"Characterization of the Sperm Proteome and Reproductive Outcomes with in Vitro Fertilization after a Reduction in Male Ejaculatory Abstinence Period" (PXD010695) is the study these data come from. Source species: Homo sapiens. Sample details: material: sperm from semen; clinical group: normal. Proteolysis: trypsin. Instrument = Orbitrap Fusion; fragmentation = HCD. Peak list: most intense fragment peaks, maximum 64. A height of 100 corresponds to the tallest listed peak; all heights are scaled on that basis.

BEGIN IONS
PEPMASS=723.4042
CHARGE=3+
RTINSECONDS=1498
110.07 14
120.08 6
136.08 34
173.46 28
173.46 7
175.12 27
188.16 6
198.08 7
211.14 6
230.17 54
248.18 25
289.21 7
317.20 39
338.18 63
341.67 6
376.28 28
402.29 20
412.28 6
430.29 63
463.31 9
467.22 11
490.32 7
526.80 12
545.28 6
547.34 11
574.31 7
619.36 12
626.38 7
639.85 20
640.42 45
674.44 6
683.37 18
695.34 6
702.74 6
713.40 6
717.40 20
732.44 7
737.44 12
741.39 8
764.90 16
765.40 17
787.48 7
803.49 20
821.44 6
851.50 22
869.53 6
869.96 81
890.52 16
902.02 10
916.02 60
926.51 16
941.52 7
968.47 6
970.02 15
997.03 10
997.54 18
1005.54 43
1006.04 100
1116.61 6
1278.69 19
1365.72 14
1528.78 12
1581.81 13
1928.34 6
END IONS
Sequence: (+229.16)-SLPIYSPEK(+229.16)VEEYR
Confidence: 0.99
Modified residues: a TMT 6/10/11-plex tag on the N-terminus and a TMT 6/10/11-plex tag on K9; Calculated mass: 2167.1931 Da; Precursor mass error: -1.1 ppm; Share of listed intensity explained: 63%; Protein's organism: Homo sapiens; Order taken from the database: P7-E8, V10-E11
Fragment ions: 136.08 imm(Y), 175.12 y1, 211.14 internal LP, 230.17 intact tag, 289.21 a1, 317.20 b1, 338.18 y2, 402.29 a2, 412.28 b2-H2O, 430.29 b2, 467.22 y3, 526.80 y6 2+, 639.85 y8 2+, 640.42 b4, 683.37 y9 2+, 695.34 y5, 717.40 precursor-H2O 3+, 737.44 b9 2+, 764.90 y10 2+, 765.40 y10 2+ iso1, 803.49 b5, 821.44 y11 2+, 851.50 b11 2+, 869.96 y12 2+, 890.52 b6, 916.02 b12 2+, 926.51 y13 2+, 941.52 internal PEK(+229.16)VEE, 1116.61 b8, 1278.69 y8, 1365.72 y9, 1528.78 y10